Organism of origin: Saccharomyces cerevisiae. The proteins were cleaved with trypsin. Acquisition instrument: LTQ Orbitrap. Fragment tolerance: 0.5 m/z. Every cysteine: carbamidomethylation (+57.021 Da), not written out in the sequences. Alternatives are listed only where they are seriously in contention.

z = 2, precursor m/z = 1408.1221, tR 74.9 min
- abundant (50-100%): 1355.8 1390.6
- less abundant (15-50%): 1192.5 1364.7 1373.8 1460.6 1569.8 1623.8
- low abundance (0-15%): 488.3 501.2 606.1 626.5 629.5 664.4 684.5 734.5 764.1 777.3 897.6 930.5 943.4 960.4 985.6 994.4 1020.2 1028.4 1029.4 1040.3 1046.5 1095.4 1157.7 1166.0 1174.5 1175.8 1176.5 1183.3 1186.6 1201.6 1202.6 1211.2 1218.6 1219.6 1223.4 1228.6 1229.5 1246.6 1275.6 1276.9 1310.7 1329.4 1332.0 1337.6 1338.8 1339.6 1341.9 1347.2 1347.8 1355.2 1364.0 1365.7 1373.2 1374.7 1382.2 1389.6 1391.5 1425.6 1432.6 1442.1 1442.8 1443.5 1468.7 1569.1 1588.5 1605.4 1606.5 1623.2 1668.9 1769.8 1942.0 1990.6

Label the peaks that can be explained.
y11 1355.8
y10 1192.5
b13 1460.6
b14 1623.8
y13 1569.8
b11 1246.6
y12 1468.7
b13-H2O 1442.8
y9 1095.4
y14 1668.9
y15 1769.8
a11 1218.6
b9-NH3 1029.4
b9 1046.5
b11-H2O 1228.6
y11-H2O 1337.6
b12 1347.8
y10-H2O 1174.5
y20(2+) 1166.0
y11-H2O isotope 1338.8

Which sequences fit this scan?
1. IQENYEPGDTVTIYPCNTDEDVSR 99%

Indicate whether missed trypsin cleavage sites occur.
Zero missed sites.

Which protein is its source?
NADPH-dependent diflavin oxidoreductase 1 (TAH18, Q12181), residues 257 to 280.

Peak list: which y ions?
y9, y10, y11, y12, y13, y14, y15 and y20.